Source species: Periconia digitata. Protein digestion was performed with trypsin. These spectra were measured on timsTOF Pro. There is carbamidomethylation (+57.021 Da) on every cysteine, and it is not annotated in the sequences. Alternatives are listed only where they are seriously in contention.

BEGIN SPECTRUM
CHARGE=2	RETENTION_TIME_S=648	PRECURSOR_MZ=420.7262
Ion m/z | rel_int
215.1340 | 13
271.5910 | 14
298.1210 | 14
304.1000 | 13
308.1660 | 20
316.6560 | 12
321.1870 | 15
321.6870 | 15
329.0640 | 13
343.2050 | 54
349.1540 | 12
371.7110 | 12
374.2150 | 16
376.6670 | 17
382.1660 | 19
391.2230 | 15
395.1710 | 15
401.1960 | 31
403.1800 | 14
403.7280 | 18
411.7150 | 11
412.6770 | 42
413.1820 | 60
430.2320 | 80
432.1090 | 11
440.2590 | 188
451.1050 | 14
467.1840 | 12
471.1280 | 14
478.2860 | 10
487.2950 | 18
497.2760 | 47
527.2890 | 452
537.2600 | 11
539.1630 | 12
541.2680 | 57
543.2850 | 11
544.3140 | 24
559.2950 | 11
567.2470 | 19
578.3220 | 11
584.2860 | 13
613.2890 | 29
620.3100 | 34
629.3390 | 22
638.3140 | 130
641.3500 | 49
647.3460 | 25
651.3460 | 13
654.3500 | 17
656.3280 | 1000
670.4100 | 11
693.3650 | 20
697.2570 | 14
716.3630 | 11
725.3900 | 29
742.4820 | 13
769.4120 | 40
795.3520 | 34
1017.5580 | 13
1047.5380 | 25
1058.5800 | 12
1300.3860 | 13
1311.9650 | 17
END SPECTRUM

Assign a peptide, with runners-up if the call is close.
* ALESPARP	0.99

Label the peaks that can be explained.
656.3280 y6
527.2890 y5
440.2590 y4
638.3140 y6-H2O
343.2050 y3
769.4120 y7
401.1960 b4
725.3900 b7

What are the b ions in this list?
b4 and b7.